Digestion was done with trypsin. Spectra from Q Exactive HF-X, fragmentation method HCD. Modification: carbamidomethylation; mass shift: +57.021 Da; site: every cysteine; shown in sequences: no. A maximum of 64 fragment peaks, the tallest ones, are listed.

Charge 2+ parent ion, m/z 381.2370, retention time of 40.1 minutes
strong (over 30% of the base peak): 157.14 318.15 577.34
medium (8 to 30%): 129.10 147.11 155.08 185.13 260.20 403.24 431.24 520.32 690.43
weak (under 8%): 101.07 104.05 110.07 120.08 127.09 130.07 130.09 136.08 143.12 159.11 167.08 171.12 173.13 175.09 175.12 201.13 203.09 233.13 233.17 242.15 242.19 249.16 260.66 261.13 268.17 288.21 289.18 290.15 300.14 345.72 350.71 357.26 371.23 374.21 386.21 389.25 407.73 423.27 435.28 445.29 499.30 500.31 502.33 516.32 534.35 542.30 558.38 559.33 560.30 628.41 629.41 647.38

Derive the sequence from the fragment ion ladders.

Precursor neutral mass is 760.459 Da (m/z 381.2370, charge state 2+).

y ions in order from the C-terminus, measured from water plus a proton (19.018):
y1 147.11: +128.09 = K
y2 260.20: +113.09 = L/I
y3 423.27: +163.07 = Y
y4 520.32: +97.05 = P
y5 577.34: +57.02 = G
y6 690.43: +113.09 = L/I
Last y -> MH+ (whole peptide): 71.04 = A

In the b series, reading runs from the N-terminus and begins at a proton (1.007):
b2 185.13: +184.12 = maybe A + L/I; order not shown
b3 242.15: +57.02 = G

Matched peptide: ALGPYLK. Calculated mass: 760.448 Da. The mass differences alone cannot distinguish L from I.

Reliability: 99%
Assignments: 147.11 (y(1)) | 260.20 (y(2)) | 423.27 (y(3)) | 520.32 (y(4)) | 260.66 (y(4)++) | 577.34 (y(5)) | 289.18 (y(5)++) | 690.43 (y(6)) | 345.72 (y(6)++) | 185.13 (b(2)) | 242.15 (b(3)) | 129.10 (y(1)-H2O) | 130.09 (y(1)-NH3) | 242.19 (y(2)-H2O) | 157.14 (a(2)) | 127.09 (int. GP-CO) | 143.12 (int. LG-CO) | 155.08 (int. GP) | 171.12 (int. LG) | 233.13 (int. PY-CO) | 261.13 (int. PY) | 268.17 (int. LGP) | 318.15 (int. GPY) | 374.21 (int. PYL) | 431.24 (int. LGPY) | 136.08 (imm. Y)